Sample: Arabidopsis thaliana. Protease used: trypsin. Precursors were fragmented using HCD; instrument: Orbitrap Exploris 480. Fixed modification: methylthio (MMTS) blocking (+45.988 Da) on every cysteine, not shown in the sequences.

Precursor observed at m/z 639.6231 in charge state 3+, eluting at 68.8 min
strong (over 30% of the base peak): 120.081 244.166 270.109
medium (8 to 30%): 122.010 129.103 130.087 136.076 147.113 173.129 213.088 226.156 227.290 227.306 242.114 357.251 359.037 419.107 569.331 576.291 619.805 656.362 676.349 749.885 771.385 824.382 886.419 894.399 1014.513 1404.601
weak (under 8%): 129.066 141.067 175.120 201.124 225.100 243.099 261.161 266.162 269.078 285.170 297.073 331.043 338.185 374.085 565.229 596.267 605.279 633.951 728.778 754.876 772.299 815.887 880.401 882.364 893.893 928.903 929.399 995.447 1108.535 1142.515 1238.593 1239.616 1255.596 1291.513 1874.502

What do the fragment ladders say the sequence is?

The 3+ precursor at m/z 639.6231 corresponds to a neutral mass of 1915.847 Da.

From the C-terminus, the y series, with water plus one proton (19.018) as its origin:
y1 147.113: +128.095 = K
y2 244.166: +97.053 = P
y3 357.251: +113.085 = L/I
y5 569.331: +212.080 = a gap (could be D + P, in either order)
y6 656.362: +87.031 = S
y7 771.385: +115.023 = D
y8 886.419: +115.034 = D
y9 1014.513: +128.094 = K
From the last y ion to the whole peptide (MH+): 902.34 = a stretch that the mass alone does not identify

We read the b series from the N-terminus, starting from a proton (1.007):
b1 141.067: +140.060 = N with the terminal +26.02
b2 270.109: +129.042 = E
b3 419.107: +148.998 = C(+45.99)

Joining the ladders at b 419.107 and y 1014.513: 484.24 = a stretch that the mass alone does not identify

From these steps alone: [Delta:H(2)C(2)]-NEC{484.24}KDDS{212.080}LPK. Any L could be I.

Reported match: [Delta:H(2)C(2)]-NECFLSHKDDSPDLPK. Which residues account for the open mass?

The gap of 484.24 is FLSH, calculated 484.243.
The gap of 212.080 is PD, calculated 212.080.
Whole peptide: calculated 1915.844 Da, measured 1915.847.

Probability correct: 90%
Matched peaks: 147.113 -> y1; 244.166 -> y2; 357.251 -> y3; 569.331 -> y5; 285.170 -> y5²⁺; 656.362 -> y6; 771.385 -> y7; 886.419 -> y8; 1014.513 -> y9; 576.291 -> y10²⁺; 619.805 -> y11²⁺; 676.349 -> y12²⁺; 749.885 -> y13²⁺; 824.382 -> y14²⁺; 141.067 -> b1; 270.109 -> b2; 419.107 -> b3; 129.103 -> y1-H2O; 130.087 -> y1-NH3; 226.156 -> y2-H2O; 565.229 -> b9-NH3²⁺; 772.299 -> b13-NH3²⁺; 242.114 -> a2; 633.951 -> precursor-NH3³⁺; 173.129 -> internal LS-CO; 201.124 -> internal LS; 213.088 -> internal PD; 225.100 -> internal SH; 261.161 -> internal FL; 266.162 -> internal HK; 269.078 -> internal CF-CO; 297.073 -> internal CF; 338.185 -> internal LSH; 120.081 -> F immonium